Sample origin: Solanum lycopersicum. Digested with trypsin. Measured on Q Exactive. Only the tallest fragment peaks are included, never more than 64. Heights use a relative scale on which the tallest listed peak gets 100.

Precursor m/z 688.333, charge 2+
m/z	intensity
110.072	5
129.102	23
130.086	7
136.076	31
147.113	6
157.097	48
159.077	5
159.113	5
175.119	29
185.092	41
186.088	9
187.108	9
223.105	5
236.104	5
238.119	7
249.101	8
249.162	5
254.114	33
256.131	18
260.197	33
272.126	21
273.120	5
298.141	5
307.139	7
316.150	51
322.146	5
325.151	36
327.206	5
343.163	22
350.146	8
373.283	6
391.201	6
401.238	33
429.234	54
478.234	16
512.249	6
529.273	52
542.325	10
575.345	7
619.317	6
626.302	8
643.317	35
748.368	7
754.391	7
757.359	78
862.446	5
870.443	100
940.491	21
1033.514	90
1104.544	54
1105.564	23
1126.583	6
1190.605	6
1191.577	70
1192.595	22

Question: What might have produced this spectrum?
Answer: SPSAYLNNPAGER
Conf.: confident
Alternatives: n/a

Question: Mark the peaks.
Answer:
175.119 → y1
529.273 → y5
643.317 → y6
757.359 → y7
870.443 → y8
1033.514 → y9
1104.544 → y10
1191.577 → y11
185.092 → b2
272.126 → b3
343.163 → b4
619.317 → b6
512.249 → y5-NH3
254.114 → b3-H2O
325.151 → b4-H2O
157.097 → a2
159.077 → internal SA
238.119 → internal PSA-H2O
256.131 → internal PSA
391.201 → internal YLN
136.076 → immonium Y

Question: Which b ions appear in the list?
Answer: b2, b3, b4 and b6.

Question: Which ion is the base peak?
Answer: The signal at m/z 870.443 corresponds to y8, namely the last 8 residues (LNNPAGER), charge 1+.

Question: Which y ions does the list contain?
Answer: y1, y5, y6, y7, y8, y9, y10 and y11.